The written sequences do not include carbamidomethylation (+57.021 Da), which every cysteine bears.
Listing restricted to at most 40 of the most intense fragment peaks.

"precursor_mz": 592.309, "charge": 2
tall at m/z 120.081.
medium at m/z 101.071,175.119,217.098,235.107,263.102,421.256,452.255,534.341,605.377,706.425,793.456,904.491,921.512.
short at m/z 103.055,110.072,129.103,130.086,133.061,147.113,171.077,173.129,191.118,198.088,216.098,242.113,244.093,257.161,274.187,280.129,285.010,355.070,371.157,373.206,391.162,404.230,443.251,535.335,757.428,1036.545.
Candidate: FDQSTALFVR - firm
Modifications: none; Molecular formula: C54H82N14O16; Calculated monoisotopic mass: 1182.6033 Da; Share of listed intensity explained: 83%; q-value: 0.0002; Protein: Protein Z-dependent protease inhibitor (serpina10b, A0A1S3SPJ9); Residues: 118-127; Precursor neutral mass: 1182.603 Da
Peak identities: [(101.071, "imm Q"), (120.081, "imm F"), (175.119, "y1"), (198.088, "int(QS-H2O)"), (216.098, "int(QS)"), (235.107, "a2"), (244.093, "int(DQ)"), (257.161, "y2-NH3"), (263.102, "b2"), (274.187, "y2"), (373.206, "int(STAL)"), (391.162, "b3"), (404.230, "y3-NH3"), (421.256, "y3"), (452.255, "y8-H2O++"), (534.341, "y4"), (605.377, "y5"), (706.425, "y6"), (793.456, "y7"), (904.491, "y8-NH3"), (921.512, "y8"), (1036.545, "y9")]

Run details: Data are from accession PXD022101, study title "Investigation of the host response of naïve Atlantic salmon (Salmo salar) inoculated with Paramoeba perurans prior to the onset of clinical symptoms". The biological source of the sample is Salmo salar. The sample: material: blood serum. Digest: trypsin. Instrument: Q Exactive; fragmentation: HCD.